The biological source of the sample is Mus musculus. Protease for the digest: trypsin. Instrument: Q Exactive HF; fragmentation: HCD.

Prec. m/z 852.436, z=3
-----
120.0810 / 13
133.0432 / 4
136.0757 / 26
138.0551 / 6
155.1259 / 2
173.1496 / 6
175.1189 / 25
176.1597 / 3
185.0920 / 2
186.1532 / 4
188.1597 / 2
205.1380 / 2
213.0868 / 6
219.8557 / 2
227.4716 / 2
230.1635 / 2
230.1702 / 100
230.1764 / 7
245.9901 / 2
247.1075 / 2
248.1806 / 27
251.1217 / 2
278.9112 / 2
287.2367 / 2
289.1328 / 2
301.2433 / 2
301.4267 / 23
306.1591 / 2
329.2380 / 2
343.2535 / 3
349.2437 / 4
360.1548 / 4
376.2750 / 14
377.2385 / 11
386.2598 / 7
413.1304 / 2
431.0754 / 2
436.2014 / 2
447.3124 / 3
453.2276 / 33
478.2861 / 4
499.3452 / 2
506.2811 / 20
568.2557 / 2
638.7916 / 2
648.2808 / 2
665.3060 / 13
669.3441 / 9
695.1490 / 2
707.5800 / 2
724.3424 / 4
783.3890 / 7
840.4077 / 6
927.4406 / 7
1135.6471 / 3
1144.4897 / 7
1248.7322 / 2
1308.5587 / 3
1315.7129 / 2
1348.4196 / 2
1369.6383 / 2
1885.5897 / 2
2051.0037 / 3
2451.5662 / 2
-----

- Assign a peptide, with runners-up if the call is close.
  (+229.16)-FEYNGSC(+57.02)GYLLK(+229.16)PDFMR, 0.99

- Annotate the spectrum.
  120.0810 → imm F
133.0432 → imm C(cam)
136.0757 → imm Y
175.1189 → y1
185.0920 → internal PD-28
213.0868 → internal PD
230.1702 → intact tag
289.1328 → y2-17
306.1591 → y2
349.2437 → a1
360.1548 → internal PDF
377.2385 → b1
436.2014 → y3-17
453.2276 → y3
478.2861 → a2
506.2811 → b2
568.2557 → y4
648.2808 → y5-17
665.3060 → y5
669.3441 → b3
783.3890 → b4
840.4077 → b5
927.4406 → b6
1135.6471 → y7
1144.4897 → b8
1248.7322 → y8